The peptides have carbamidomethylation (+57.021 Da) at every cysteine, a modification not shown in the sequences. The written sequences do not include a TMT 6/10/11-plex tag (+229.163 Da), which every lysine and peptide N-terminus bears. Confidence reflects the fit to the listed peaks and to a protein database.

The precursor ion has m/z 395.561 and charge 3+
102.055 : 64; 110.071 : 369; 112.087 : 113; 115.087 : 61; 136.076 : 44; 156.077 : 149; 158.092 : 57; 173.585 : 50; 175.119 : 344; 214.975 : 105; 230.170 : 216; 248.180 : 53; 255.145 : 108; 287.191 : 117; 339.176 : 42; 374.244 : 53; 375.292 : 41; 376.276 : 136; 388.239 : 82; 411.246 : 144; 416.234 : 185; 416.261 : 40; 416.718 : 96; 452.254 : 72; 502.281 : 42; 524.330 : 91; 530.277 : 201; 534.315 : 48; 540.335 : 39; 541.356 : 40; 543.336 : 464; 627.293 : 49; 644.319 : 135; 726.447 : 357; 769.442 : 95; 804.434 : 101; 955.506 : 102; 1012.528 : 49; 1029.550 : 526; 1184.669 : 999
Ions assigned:
Imm-E	102.055
Imm-R-NH3	112.087
y1-NH3	158.092
y1	175.119
tag ion	230.170
y2-NH3	255.145
b1	287.191
a2	388.239
y3-NH3	411.246
b2	416.234
a3	502.281
y4-NH3	524.330
b3	530.277
y4	541.356
b4-NH3	627.293
b4	644.319
y6	769.442
prec	1184.669
What it could be:
  GENNLRPR (98%)
Monoisotopic mass: 1183.6625 Da
Intensity explained: 51%
Bond coverage: 5 of 7
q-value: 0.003
From protein: Cell cycle checkpoint protein RAD17 (RAD17, O75943)
Residues: 347-354
Order not shown by the fragments: L5-P7

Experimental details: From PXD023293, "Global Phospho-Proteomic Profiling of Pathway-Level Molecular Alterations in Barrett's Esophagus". Species: Homo sapiens. Recorded for this sample: material: esophageal biopsy; multiplexed: Barrett's esophagus, paired adjacent normal and non-Barrett's control biopsies. Proteins were proteolysed with trypsin. Spectra were acquired on Q Exactive HF-X. Fragments with a clear isotope pattern were recalculated as singly charged ions.